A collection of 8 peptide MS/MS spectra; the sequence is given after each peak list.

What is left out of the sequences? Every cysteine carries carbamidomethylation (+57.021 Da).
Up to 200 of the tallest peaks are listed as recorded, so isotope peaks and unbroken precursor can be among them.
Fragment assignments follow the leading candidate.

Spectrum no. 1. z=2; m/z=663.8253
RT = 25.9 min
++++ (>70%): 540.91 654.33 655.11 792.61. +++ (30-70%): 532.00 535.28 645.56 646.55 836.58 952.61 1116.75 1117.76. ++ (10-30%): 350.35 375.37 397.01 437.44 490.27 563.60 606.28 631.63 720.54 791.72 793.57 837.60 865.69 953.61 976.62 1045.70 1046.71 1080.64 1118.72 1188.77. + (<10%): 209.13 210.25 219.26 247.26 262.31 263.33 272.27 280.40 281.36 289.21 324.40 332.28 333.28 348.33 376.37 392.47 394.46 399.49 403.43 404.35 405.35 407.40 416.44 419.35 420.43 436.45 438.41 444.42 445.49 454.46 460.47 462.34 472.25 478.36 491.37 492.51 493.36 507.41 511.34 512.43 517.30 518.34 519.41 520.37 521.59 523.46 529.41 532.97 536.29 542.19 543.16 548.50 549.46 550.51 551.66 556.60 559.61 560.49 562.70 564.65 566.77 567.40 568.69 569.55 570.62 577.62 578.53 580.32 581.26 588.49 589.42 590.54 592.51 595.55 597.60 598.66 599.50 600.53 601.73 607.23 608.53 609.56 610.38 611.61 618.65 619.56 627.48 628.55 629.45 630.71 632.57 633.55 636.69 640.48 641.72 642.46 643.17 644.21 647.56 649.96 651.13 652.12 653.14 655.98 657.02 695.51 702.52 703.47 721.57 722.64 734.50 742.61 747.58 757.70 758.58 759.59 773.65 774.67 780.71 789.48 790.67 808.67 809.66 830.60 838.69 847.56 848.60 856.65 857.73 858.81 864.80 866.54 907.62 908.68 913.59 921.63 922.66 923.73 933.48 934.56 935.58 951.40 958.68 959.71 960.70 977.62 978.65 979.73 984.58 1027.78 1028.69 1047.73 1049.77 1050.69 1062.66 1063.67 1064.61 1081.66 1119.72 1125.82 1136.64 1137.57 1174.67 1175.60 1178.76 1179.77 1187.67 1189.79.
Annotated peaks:
  655.11 precursor-H2O++
  540.91 y9++
  792.61 y7
  952.61 y8
  532.00 y9-H2O++
  535.28 b4
  1080.64 y9
  793.57 y7 isotope
  953.61 y8 isotope
  1046.71 b9
  375.37 b3
  397.01 y7++
  590.54 y10++
  1174.67 b10
  517.30 b4-H2O
  1081.66 y9 isotope
  247.26 b2
  219.26 a2
  536.29 b4 isotope
  1047.73 b9 isotope
  394.46 y3
  1175.60 b10 isotope
  695.51 y6
  523.46 y4
  933.48 b8
  507.41 a4
  1062.66 y9-H2O
Assignment: FVQCPDGELQK[Label:13C(6)]
Confidence: 99%
Alternative assignments: none close
Modifications: a heavy SILAC label on K11
Calculated mass: 1325.6381 Da
Cleavages seen: 9 of 10
Source protein: RuvB-like 2 (RUVBL2, Q9Y230)
Stretches of unproven order: D6-G7

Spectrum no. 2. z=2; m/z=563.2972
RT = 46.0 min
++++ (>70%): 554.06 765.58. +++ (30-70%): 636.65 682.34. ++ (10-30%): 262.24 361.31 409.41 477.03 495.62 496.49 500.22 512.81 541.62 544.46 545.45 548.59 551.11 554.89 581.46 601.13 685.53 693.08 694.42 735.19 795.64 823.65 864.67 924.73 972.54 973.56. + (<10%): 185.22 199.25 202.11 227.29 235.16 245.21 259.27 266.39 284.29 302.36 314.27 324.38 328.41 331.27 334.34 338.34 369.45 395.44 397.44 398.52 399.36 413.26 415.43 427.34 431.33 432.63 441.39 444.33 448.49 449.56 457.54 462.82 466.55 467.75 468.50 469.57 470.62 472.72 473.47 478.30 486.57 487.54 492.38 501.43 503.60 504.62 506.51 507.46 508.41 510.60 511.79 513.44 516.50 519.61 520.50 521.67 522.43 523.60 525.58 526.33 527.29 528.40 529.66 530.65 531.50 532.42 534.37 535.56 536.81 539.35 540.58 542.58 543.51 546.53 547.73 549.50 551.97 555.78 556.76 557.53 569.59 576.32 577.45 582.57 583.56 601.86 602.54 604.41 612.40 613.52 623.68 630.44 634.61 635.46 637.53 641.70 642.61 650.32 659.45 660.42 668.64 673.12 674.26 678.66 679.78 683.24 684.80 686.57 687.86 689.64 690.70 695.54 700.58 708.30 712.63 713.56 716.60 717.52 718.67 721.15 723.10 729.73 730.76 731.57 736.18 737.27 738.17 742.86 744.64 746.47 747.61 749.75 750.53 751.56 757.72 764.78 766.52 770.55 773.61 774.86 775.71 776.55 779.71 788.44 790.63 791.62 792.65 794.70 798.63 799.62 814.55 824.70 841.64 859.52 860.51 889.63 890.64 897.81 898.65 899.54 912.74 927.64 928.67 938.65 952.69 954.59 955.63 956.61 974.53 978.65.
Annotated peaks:
  554.06 precursor-H2O++
  682.34 y5
  795.64 y6
  924.73 y7
  496.49 y4
  331.27 b3
  444.33 b4
  683.24 y5 isotope
  630.44 b5
  266.39 y2
  395.44 y3
  427.34 b4-NH3
  612.40 b5-H2O
  314.27 b3-NH3
  185.22 b2-NH3
Assignment: SNELWTEIK[Label:13C(6)]
Confidence: 99%
Alternative assignments: none close
Modifications: a heavy SILAC label on K9
Calculated mass: 1124.5809 Da
Cleavages seen: 6 of 8
Source protein: Exportin-2 (CSE1L, P55060)
Stretches of unproven order: S1-N2, I8-K9

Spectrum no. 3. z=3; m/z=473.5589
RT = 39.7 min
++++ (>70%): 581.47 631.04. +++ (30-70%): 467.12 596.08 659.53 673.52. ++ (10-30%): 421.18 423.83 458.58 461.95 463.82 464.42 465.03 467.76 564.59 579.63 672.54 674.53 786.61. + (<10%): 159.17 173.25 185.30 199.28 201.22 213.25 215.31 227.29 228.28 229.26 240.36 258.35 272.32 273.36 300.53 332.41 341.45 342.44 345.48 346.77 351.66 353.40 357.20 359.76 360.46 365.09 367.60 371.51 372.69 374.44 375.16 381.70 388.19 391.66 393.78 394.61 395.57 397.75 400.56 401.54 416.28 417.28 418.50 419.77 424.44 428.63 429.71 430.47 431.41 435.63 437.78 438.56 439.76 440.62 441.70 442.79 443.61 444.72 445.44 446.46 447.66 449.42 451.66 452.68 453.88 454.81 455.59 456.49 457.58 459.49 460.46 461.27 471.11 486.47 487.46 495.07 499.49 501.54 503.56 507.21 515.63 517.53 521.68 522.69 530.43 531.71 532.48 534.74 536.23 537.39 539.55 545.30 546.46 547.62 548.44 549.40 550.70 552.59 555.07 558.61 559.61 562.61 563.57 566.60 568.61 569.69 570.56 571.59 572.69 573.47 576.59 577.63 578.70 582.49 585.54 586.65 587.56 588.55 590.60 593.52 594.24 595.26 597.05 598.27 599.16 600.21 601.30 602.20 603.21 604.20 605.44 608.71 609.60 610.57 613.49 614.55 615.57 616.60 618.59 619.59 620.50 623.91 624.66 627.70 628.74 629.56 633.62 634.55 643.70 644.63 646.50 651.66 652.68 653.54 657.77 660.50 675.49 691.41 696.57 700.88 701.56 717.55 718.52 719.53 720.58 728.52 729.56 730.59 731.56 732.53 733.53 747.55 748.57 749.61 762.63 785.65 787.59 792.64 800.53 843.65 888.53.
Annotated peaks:
  581.47 y8++ or y4
  631.04 y9++
  659.53 y10++
  467.76 precursor-H2O+++
  421.18 y9+++
  501.54 y7++ or b8++
  272.32 y2-H2O
Assignment: TGVCICFYQHK[Label:13C(6)]
Confidence: 98%
Alternative assignments: none close
Modifications: a heavy SILAC label on K11
Calculated mass: 1417.6578 Da
Cleavages seen: 2 of 10
Source protein: Nucleolar RNA helicase 2 (DDX21, Q9NR30)
Stretches of unproven order: V3-K11

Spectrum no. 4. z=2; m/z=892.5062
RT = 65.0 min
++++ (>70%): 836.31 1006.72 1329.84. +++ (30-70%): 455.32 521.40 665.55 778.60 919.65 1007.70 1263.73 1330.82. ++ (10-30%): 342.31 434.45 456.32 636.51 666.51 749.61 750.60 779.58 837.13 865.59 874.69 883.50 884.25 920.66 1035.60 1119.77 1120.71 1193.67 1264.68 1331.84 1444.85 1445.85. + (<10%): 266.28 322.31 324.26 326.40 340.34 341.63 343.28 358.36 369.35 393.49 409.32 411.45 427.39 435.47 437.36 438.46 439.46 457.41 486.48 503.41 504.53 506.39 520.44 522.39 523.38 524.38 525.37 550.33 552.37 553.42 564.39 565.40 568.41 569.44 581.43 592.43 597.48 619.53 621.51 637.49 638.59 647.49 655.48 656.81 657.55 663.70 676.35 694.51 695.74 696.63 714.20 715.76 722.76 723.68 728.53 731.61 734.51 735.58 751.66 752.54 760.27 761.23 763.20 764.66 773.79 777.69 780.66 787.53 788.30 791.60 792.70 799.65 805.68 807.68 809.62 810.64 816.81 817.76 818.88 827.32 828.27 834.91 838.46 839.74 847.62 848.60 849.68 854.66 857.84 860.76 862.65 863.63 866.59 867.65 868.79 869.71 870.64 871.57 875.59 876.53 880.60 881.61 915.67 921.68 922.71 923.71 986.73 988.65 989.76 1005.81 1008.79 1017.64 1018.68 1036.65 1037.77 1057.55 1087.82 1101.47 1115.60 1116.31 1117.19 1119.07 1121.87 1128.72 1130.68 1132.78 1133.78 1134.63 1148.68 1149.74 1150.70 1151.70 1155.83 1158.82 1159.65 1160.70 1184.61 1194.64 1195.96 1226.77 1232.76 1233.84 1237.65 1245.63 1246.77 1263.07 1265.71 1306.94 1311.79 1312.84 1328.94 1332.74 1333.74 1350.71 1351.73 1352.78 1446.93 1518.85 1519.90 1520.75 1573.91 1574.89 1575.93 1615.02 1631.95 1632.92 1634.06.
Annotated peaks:
  1329.84 y13
  1006.72 y10
  836.31 y16++
  1330.82 y13 isotope
  919.65 y9
  521.40 y5
  455.32 b4
  665.55 y13++ or b6
  1007.70 y10 isotope
  1263.73 b12
  778.60 b7
  1264.68 b12 isotope
  1119.77 y11
  920.66 y9 isotope
  749.61 y7
  883.50 precursor-H2O++
  636.51 y6
  865.59 b8
  1120.71 y11 isotope
  779.58 b7 isotope
  1035.60 b10
  1444.85 y14
  1445.85 y14 isotope
  434.45 y4
  750.60 y7 isotope
  456.32 b4 isotope
  1350.71 b13
  1148.68 b11
  1574.89 y15 isotope
  437.36 b4-H2O
  522.39 y5 isotope
  1573.91 y15
  1036.65 b10 isotope
  1232.76 y12
  866.59 b8 isotope
  862.65 y8
  1149.74 b11 isotope
  847.62 b8-H2O
  1632.92 b16 isotope
  922.71 b9
  1351.73 b13 isotope
  1631.95 b16
  552.37 b5
  1518.85 b15
  503.41 y5-H2O
  524.38 a5
  848.60 b8-H2O isotope
  340.34 b3
  923.71 b9 isotope
  647.49 b6-H2O
  1312.84 y13-NH3
  988.65 y10-H2O
  1233.84 y12 isotope
  1519.90 b15 isotope
  1311.79 y13-H2O
  863.63 y8 isotope
  1017.64 b10-H2O
  553.42 b5 isotope
  989.76 y10-H2O isotope
  1018.68 b10-H2O isotope
  438.46 b4-H2O isotope
  435.47 y4 isotope
Assignment: LPEDPLLSGLLDSPALK[Label:13C(6)]
Confidence: 99%
Alternative assignments: none close
Modifications: a heavy SILAC label on K17
Calculated mass: 1783.0074 Da
Cleavages seen: 15 of 16
Source protein: Fatty acid synthase (FASN, P49327)
Stretches of unproven order: P14-A15

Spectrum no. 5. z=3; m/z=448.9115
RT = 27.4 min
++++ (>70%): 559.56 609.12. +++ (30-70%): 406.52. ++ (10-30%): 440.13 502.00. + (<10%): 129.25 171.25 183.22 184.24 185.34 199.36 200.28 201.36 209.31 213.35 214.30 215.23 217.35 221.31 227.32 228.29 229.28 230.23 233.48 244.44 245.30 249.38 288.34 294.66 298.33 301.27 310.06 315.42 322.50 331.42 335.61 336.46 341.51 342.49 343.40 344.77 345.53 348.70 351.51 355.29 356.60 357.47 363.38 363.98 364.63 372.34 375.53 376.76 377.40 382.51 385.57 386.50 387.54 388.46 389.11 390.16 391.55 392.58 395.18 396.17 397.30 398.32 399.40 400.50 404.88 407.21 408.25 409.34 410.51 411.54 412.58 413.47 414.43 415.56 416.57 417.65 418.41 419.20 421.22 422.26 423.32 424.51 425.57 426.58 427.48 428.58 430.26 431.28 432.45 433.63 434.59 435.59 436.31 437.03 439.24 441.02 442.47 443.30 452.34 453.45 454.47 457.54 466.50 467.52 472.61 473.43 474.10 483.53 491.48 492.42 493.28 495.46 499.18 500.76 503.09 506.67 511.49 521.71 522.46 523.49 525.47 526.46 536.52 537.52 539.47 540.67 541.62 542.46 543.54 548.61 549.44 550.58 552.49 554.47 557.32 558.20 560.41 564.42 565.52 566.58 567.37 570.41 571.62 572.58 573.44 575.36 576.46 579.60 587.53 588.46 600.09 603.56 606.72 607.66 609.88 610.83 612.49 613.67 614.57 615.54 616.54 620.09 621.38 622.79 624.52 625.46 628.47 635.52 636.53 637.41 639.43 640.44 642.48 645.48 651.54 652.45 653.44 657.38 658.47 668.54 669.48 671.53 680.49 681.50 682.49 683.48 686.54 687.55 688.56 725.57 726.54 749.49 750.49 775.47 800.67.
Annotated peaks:
  609.12 y12++
  559.56 y11++
  406.52 y12+++
  502.00 y10++
  575.36 y5
  228.29 b3
  343.40 b4
  473.43 y9++
  388.46 y7++
  576.46 y5 isotope
Assignment: GAVDGGLSIPHSTK[Label:13C(6)]
Confidence: 99%
Alternative assignments: none close
Modifications: a heavy SILAC label on K14
Calculated mass: 1343.7141 Da
Cleavages seen: 6 of 13
Source protein: Large ribosomal subunit protein uL18 (RPL5, P46777)
Stretches of unproven order: G1-A2, G6-L7, S8-I9, P10-K14

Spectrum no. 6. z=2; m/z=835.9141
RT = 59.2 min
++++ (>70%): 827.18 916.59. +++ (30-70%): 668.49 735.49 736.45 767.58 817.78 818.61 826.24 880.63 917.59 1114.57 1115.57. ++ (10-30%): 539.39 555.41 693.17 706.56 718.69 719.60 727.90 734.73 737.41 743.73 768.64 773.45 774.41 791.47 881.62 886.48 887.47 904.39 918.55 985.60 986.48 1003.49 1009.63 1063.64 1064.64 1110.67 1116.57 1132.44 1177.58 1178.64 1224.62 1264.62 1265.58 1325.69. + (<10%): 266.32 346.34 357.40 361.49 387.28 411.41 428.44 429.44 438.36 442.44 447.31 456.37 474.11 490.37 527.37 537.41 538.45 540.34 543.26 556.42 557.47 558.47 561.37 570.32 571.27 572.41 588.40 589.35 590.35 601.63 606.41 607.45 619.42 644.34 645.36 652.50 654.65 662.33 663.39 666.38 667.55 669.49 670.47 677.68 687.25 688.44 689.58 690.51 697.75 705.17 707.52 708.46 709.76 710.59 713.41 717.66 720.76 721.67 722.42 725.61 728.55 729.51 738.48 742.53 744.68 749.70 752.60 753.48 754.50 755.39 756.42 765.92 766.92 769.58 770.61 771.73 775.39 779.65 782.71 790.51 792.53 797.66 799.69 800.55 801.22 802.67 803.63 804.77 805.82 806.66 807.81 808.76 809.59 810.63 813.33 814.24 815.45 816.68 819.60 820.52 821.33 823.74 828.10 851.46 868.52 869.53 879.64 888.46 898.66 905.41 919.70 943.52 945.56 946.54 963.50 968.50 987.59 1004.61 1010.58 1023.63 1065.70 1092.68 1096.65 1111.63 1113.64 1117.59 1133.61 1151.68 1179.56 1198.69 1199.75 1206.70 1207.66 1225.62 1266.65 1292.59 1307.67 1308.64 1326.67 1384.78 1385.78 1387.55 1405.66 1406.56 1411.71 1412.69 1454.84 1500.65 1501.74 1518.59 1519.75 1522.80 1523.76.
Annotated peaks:
  827.18 precursor-H2O++
  1114.57 b10-H2O
  767.58 y6
  880.63 y7
  668.49 y5
  1009.63 y8
  1110.67 y9
  539.39 y4
  1264.62 a11
  887.47 b8-NH3
  1003.49 b9
  1325.69 y11
  1224.62 y10
  904.39 b8
  886.48 b8-H2O
  881.62 y7 isotope
  774.41 b7-NH3
  986.48 b9-NH3
  727.90 y12++
  1132.44 b10
  791.47 b7
  768.64 y6 isotope
  662.33 b6
  1111.63 y9 isotope
  1010.58 y8 isotope
  1326.67 y11 isotope
  1207.66 y10-NH3
  1225.62 y10 isotope
  888.46 b8-NH3 isotope
  1501.74 b13-NH3
  543.26 b5-H2O
  669.49 y5 isotope
  1133.61 b10 isotope
  1405.66 b12
  447.31 b4
  644.34 b6-H2O
  1004.61 b9 isotope
  561.37 b5
  905.41 b8 isotope
  1454.84 y12
  1092.68 y9-H2O
  1406.56 b12 isotope
  540.34 y4 isotope
  987.59 b9-NH3 isotope
  775.39 b7-NH3 isotope
  1206.70 y10-H2O
  1292.59 b11
  266.32 y2
Assignment: SEETNTEIVECILK[Label:13C(6)]
Confidence: 99%
Alternative assignments: none close
Modifications: a heavy SILAC label on K14
Calculated mass: 1669.8176 Da
Cleavages seen: 11 of 13
Source protein: Proliferation marker protein Ki-67 (MKI67, P46013)
Stretches of unproven order: S1-E2, L13-K14

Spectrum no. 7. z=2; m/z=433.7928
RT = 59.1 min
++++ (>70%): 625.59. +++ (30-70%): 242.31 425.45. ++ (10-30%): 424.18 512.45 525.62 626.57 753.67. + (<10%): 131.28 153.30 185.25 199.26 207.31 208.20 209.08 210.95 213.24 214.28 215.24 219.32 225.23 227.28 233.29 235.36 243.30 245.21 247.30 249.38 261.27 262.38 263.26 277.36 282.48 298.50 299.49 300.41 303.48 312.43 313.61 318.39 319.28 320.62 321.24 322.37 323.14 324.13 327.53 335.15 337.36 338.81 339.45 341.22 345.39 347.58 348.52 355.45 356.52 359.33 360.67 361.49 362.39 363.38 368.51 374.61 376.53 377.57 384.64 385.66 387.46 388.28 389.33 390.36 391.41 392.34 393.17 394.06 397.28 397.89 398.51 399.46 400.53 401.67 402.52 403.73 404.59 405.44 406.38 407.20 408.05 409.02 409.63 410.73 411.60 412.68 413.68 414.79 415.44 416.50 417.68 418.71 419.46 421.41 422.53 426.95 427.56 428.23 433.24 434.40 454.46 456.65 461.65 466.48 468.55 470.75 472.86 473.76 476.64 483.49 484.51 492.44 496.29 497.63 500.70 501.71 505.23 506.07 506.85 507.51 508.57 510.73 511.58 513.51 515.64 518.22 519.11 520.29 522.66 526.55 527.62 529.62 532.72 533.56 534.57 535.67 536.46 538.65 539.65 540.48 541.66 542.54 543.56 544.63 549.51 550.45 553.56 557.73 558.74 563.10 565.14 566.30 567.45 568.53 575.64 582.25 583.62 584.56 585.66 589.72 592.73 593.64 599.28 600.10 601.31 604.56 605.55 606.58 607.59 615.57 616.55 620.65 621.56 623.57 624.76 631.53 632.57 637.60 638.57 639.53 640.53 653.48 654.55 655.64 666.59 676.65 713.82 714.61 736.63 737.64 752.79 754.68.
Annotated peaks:
  625.59 y5
  242.31 b2
  753.67 y6
  626.57 y5 isotope
  512.45 y4
  225.23 b2-NH3
  300.41 y2
  355.45 b3
  399.46 y3
  736.63 y6-NH3
  567.45 b5
  754.68 y6 isotope
  714.61 b6
  468.55 b4
  513.51 y4 isotope
  400.53 y3 isotope
  356.52 b3 isotope
  737.64 y6-NH3 isotope
  568.53 b5 isotope
Assignment: IQLLVFK[Label:13C(6)]
Confidence: 99%
Alternative assignments: none close
Modifications: a heavy SILAC label on K7
Calculated mass: 865.5733 Da
Cleavages seen: 6 of 6
Source protein: Eukaryotic translation initiation factor 3 subunit L (EIF3L, Q9Y262)
Stretches of unproven order: none

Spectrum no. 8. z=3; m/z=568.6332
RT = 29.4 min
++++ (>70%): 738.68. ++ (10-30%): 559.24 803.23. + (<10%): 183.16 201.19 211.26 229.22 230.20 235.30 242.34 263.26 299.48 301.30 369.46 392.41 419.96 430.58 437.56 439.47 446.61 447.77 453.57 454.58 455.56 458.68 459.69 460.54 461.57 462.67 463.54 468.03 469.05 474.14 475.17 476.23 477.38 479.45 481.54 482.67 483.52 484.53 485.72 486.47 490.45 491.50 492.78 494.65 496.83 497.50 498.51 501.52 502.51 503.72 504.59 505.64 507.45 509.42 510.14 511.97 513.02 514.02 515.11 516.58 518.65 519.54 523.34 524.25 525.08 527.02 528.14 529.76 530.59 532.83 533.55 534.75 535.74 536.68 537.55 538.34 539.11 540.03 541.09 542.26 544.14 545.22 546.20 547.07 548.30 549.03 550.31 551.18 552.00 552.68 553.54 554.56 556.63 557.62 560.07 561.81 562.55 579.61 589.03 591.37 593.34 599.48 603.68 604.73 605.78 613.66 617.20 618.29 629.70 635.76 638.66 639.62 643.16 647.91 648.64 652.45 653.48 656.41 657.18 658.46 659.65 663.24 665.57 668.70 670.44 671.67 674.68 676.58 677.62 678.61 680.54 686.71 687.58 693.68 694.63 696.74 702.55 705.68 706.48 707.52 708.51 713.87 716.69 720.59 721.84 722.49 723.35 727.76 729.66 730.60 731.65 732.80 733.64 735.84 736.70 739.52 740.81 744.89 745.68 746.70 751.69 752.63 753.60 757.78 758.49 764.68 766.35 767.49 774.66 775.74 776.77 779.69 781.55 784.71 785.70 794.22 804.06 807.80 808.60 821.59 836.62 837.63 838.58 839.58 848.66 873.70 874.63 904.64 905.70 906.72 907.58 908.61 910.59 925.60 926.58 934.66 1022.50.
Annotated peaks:
  738.68 y12++
  803.23 y13++
  657.18 y11++
  229.22 b2
  201.19 a2
Assignment: VEYSEEELK[Label:13C(6)]THISK[Label:13C(6)]
Confidence: 99%
Alternative assignments: none close
Modifications: a heavy SILAC label on K9 and a heavy SILAC label on K14
Calculated mass: 1702.8816 Da
Cleavages seen: 3 of 13
Source protein: X-ray repair cross-complementing protein 6 (XRCC6, P12956)
Stretches of unproven order: S4-K14

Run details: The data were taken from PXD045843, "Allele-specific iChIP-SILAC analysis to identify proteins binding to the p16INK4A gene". Taxonomy: Homo sapiens. Sample conditions: strain: HCT116; material: cells; treatment: anti-FLAG immunoprecipitation (iChIP of p16INK4A locus). Protein digestion was performed with trypsin. Fragmentation was carried out by CID, with LTQ Orbitrap Velos as the instrument. Fragment masses are of low resolution, good to about 0.5 m/z.